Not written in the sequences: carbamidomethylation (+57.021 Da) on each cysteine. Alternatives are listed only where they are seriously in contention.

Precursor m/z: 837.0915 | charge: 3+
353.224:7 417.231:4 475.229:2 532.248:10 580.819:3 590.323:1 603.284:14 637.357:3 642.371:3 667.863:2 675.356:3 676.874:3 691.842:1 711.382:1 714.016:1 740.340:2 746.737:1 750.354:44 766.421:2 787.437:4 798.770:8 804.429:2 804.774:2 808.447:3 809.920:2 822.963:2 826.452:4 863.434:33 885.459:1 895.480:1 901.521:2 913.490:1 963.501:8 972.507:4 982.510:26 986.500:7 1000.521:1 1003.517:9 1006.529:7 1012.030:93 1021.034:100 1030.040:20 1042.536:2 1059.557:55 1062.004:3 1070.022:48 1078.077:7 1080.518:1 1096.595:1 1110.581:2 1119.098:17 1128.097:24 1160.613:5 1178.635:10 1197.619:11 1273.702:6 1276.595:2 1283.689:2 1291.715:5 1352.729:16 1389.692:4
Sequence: GVTIPYRPKPSSS[Phospho]PVIFAGGQDR, probability 85%; alternatively GVTIPYRPKPS[Phospho]SSPVIFAGGQDR, probability 5%
The fragments leave the site open.
Molecular formula: C109H174N31O35P
Calculated monoisotopic mass: 2508.2526 Da
Precursor error: +0.0 ppm
Intensity explained: 59%
Bonds covered: 10 of 22
Protein match: Poly(rC)-binding protein 2 (PCBP2, Q15366)
Protein positions: 177-199
Taxon: Homo sapiens
Measured neutral mass: 2508.253 Da
Order not shown by the fragments: G1-I4, P5-R7, P8-S12, P14-V15, G20-Q21, D22-R23
Ion assignments (best match): 353.22 is b4-H2O | 475.23 is y4 | 532.25 is y5 | 590.32 is b11-NH3(2+) | 603.28 is y6 | 642.37 is b12(2+) | 676.87 is b13-H3PO4(2+) | 740.34 is y14-H2O(2+) | 750.35 is y7 | 787.44 is b7 | 804.43 is prec-H3PO4(3+) | 863.43 is y8 | 972.51 is y18-H3PO4(2+) | 1021.03 is y19-H3PO4(2+) | 1042.54 is y10-NH3 | 1059.56 is y10 | 1070.02 is y19(2+) | 1110.58 is b21(2+) | 1119.10 is b22-H3PO4(2+) | 1128.10 is y21-H3PO4(2+) | 1283.69 is b12 | 1352.73 is b13-H3PO4

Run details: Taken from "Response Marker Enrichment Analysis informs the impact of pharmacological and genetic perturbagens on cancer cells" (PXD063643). Species of origin: Homo sapiens. Sample details: strain: MV4-11; material: acute myeloid leukaemia cell line cells; health: acute myeloid leukaemia; treatment: cytarabine; dose: 2 µM; time: 24 h; extract: phosphopeptide enrichment (TiO2). Digest: trypsin. Recorded on Q Exactive.